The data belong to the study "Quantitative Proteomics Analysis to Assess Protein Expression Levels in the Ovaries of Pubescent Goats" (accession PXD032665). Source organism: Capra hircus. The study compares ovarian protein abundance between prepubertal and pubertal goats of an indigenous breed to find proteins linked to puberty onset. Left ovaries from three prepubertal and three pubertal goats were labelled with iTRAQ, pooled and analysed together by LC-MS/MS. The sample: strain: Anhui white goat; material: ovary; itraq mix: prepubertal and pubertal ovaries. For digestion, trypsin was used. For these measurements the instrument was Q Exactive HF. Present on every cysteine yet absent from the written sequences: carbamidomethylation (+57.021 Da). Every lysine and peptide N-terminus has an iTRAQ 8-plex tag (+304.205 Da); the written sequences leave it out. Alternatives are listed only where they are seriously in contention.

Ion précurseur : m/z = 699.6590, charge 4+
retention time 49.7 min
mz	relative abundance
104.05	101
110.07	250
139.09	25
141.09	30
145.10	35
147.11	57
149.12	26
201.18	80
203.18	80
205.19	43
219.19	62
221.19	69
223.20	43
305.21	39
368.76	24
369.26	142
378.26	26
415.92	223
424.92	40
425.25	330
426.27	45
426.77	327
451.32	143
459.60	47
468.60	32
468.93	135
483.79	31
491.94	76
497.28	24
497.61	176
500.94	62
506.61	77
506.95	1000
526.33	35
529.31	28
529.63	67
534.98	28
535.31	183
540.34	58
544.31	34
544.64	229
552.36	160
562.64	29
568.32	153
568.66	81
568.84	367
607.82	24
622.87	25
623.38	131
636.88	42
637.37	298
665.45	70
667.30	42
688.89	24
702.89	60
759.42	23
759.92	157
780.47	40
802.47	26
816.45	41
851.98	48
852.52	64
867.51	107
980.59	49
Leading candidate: KN[Deamidated]GGLGHMNIALLSDLTK
Certainty: 99%
Precursor error: -2.7 ppm | Intensity explained: 65% | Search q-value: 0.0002 | Observed mass: 2794.607 Da
Interpreted peaks:
451.32	y1
552.36	y2
665.45	y3
780.47	y4
867.51	y5
980.59	y6
369.26	b1²⁺
426.77	b2²⁺
483.79	b4²⁺
540.34	b5²⁺
568.84	b6²⁺
637.37	b7²⁺
425.25	b7³⁺
702.89	b8²⁺
468.93	b8³⁺
759.92	b9²⁺
506.95	b9³⁺
816.45	b10²⁺
544.64	b10³⁺
851.98	b11²⁺
568.32	b11³⁺
104.05	imm M
110.07	imm H
305.21	whole tag